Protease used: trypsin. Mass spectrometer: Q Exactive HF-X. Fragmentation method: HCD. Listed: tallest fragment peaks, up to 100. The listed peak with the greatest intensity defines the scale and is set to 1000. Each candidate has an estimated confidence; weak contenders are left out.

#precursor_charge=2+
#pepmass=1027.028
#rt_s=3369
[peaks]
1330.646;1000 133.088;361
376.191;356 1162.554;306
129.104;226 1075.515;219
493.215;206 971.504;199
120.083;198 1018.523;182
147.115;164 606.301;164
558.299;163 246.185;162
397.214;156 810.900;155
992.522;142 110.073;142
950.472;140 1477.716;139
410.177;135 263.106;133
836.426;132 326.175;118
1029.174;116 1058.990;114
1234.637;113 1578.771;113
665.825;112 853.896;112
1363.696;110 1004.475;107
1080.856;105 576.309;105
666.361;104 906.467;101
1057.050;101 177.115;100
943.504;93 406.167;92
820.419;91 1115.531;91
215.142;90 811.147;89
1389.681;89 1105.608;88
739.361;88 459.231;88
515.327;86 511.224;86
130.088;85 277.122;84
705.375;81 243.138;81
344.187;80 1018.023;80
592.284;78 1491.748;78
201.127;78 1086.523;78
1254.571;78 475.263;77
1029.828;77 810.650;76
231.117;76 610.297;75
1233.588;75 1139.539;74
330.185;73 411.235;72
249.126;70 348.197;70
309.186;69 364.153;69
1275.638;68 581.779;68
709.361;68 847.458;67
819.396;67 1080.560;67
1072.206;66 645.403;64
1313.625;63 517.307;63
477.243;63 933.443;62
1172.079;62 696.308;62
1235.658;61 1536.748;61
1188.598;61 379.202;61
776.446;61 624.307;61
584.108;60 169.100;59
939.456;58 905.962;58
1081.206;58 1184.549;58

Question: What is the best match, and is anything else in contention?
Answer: {"ELTAFQEELSEMKEQLK": "very strong"}

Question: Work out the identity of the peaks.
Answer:
| m/z | ion |
|---|---|
| 120.083 | Imm-F |
| 129.104 | y1-H2O |
| 130.088 | y1-NH3 |
| 147.115 | y1 |
| 215.142 | a2 |
| 243.138 | b2 |
| 326.175 | b3-H2O |
| 344.187 | b3 |
| 397.214 | b4-H2O |
| 517.307 | y4 |
| 645.403 | y5 |
| 776.446 | y6 |
| 819.396 | b7 |
| 905.962 | y15 2+ |
| 906.467 | y15 2+ 13C |
| 992.522 | y8 |
| 1018.023 | precursor-H2O 2+ |
| 1018.523 | precursor-H2O 2+ 13C |
| 1105.608 | y9 |
| 1363.696 | y11 |
| 1491.748 | y12 |
| 1536.748 | b13 |

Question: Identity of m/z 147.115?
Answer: m/z 147.115 is y1: the last residue (K), charge 1+.